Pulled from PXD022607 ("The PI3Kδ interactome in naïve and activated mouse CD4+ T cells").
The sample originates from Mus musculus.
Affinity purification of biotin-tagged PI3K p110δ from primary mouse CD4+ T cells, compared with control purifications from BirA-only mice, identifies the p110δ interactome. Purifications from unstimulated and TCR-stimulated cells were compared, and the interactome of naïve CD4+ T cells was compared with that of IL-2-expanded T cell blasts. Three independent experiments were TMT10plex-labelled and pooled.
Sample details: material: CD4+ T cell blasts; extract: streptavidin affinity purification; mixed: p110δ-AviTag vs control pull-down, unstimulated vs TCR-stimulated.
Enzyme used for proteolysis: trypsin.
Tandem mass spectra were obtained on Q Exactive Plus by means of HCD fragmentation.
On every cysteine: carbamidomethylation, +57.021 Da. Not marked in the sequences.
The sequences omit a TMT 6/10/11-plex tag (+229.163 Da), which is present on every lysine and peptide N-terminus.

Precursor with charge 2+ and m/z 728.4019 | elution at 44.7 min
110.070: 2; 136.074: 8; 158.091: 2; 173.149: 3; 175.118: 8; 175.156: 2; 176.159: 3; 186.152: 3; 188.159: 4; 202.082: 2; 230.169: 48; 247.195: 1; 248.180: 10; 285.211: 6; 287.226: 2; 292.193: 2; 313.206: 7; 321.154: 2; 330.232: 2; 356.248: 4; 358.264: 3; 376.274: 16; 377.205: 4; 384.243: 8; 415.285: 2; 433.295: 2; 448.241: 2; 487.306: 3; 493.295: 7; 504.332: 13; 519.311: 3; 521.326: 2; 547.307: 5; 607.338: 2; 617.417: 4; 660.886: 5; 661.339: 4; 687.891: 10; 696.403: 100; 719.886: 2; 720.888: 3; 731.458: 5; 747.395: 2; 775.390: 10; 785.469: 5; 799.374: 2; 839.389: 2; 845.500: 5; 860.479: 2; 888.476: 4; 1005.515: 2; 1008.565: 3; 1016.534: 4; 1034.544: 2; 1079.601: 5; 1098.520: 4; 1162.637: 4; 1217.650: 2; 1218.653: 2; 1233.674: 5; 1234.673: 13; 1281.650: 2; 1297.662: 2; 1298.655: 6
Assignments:
  136.074 imm(Y)
  230.169 cleaved tag
  358.264 y1-H2O
  376.274 y1
  377.205 b1
  384.243 b2-CH4SO
  448.241 b2
  487.306 y2-NH3
  504.332 y2
  547.307 b3-CH4SO
  617.417 y3
  696.403 parent-CH4SO^2
  719.886 parent-NH3^2
  731.458 y4
  775.390 b5-CH4SO
  839.389 b5
  845.500 y5
  888.476 b6-CH4SO
  1008.565 y6
  1016.534 b7-CH4SO
  1079.601 y7
Assignment: M[Oxidation]AYNNIQK, firm
Molecular formula: C58[13C]8H108N14[15N]2O18S | Monoisotopic mass: 1454.7957 Da | Error: -4.5 ppm | Intensity explained: 62% | Bonds covered: 7 of 7 | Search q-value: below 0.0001 | Protein: Torsin-1A-interacting protein 1 (Tor1aip1, Q921T2) | Position in protein: 314-321 | Protein's organism: Mus musculus | Measured neutral mass: 1454.789 Da